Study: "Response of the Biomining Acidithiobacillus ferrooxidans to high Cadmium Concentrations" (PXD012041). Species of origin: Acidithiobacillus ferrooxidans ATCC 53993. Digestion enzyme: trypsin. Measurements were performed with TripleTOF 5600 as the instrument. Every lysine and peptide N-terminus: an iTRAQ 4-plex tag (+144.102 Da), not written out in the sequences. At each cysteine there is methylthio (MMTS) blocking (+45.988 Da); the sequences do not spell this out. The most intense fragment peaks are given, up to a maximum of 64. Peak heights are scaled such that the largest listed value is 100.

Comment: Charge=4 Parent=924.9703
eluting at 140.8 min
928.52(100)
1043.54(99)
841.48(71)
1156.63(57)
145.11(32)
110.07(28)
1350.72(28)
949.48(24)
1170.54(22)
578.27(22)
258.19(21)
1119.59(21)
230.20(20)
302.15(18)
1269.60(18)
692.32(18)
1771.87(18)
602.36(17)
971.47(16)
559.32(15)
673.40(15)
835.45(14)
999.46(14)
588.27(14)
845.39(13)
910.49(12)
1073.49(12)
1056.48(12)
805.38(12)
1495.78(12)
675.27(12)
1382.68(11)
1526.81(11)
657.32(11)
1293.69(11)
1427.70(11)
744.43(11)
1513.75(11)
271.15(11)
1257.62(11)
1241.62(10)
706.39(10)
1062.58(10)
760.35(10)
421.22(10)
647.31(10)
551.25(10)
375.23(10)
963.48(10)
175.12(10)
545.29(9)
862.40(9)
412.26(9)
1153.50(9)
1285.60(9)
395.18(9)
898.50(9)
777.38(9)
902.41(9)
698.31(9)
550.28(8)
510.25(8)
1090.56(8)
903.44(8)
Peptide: LPGFFENLGHGNVINTAGGGSYGHIDSPAAGAVSLR (high)
Modifications: only the fixed ones | Calculated mass: 3695.8566 Da | Precursor mass error: -1.2 ppm | Intensity explained: 62% | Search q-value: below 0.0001 | Protein: Ribulose bisphosphate carboxylase (DN052_15030, A0A2W1KBX3) | Residues: 376-411 | Measured neutral mass: 3695.852 Da | Stretches of unproven order: P2-E6, H10-N12, I14-A17, G18-S21, G31-V33, S34-L35
Fragment ions: 175.12 y1 | 375.23 y3 | 602.36 y6 | 673.40 y7 | 744.43 y8 | 841.48 y9 | 928.52 y10 | 1043.54 y11 | 1156.63 y12 | 1293.69 y13 | 1350.72 y14 | 1513.75 y15 | 1771.87 y19 | 258.19 b1 | 835.45 b6 | 949.48 b7 | 1062.58 b8 | 1119.59 b9 | 1427.70 b12 | 1526.81 b13 | 910.49 y10-H2O | 1495.78 y15-H2O | 963.48 y21-H2O++ | 230.20 a1 | 302.15 int(PGF) | 110.07 imm(H) | 145.11 whole tag